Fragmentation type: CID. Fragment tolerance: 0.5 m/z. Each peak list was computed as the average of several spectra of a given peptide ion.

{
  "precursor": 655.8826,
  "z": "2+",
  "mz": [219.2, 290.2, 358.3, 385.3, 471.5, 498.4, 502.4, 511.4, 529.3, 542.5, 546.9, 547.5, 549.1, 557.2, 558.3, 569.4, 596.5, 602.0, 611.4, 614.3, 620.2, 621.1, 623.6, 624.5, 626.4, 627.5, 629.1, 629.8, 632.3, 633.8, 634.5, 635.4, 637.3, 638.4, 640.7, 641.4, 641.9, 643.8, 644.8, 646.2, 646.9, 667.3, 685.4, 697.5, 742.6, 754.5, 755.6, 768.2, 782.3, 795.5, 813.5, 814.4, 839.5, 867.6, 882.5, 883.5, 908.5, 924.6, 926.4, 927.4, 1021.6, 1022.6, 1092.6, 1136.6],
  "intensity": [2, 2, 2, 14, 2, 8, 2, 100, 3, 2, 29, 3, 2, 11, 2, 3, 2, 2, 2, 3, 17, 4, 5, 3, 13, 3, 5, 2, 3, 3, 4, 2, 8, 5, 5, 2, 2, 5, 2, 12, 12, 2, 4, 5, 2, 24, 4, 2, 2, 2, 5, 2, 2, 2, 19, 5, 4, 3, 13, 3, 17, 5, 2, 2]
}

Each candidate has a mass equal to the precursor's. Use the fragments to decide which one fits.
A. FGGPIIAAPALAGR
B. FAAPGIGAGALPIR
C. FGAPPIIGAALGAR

Select B (FAAPGIGAGALPIR).

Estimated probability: 0.99
Assignments: y3 = 385.3, y4 = 498.4, y5 = 569.4, y6 = 626.4, y7 = 697.5, y8 = 754.5, y9 = 867.6, y10 = 924.6, y11 = 1021.6, y11^2 = 511.4, y12^2 = 546.9, b3 = 290.2, b6 = 557.2, b7 = 614.3, b8 = 685.4, b10 = 813.5, b11 = 926.4, b11-18 = 908.5, a6 = 529.3, parent-18^2 = 646.9, b6+i = 558.3, y6+i = 627.5, y8+i = 755.6, b10+i = 814.4, b11+i = 927.4, y11+i = 1022.6